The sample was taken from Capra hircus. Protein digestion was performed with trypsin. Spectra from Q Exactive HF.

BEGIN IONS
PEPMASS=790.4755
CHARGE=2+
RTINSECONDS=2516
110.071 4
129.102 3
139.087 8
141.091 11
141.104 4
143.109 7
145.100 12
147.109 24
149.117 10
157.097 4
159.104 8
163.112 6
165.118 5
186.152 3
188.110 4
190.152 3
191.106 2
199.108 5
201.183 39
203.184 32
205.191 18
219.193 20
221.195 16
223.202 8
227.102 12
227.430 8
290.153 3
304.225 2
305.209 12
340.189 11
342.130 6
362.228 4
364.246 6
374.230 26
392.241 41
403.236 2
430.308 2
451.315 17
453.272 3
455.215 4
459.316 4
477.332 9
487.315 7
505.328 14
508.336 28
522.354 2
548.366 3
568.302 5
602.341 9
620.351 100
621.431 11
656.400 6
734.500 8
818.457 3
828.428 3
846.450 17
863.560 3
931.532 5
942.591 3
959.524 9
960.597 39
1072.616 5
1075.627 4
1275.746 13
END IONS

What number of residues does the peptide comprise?
9 amino acid residues.

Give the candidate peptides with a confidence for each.
* [+304.2054]-SIDPELLGK[+304.2054], 99%

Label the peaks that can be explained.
[(620.351, "b3"), (392.241, "b1"), (960.597, "y6"), (508.336, "y2"), (846.450, "b5"), (451.315, "y1"), (505.328, "b2"), (305.209, "tag ion"), (227.102, "int PE"), (621.431, "y3"), (959.524, "b6"), (602.341, "b3-H2O"), (477.332, "a2"), (734.500, "y4"), (487.315, "b2-H2O"), (364.246, "a1"), (342.130, "int DPE"), (1072.616, "b7"), (199.108, "int PE-CO"), (931.532, "a6"), (455.215, "int IDPE"), (1075.627, "y7"), (942.591, "y6-H2O"), (818.457, "a5"), (863.560, "y5"), (828.428, "b5-H2O")]

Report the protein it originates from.
N-acetylglucosamine-6-sulfatase (GNS, P50426), residues 501 to 509.

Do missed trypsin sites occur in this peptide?
It has none.

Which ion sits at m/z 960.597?
The identity of the m/z 960.597 peak is y6: the last 6 residues (PELLGK), charge 1+.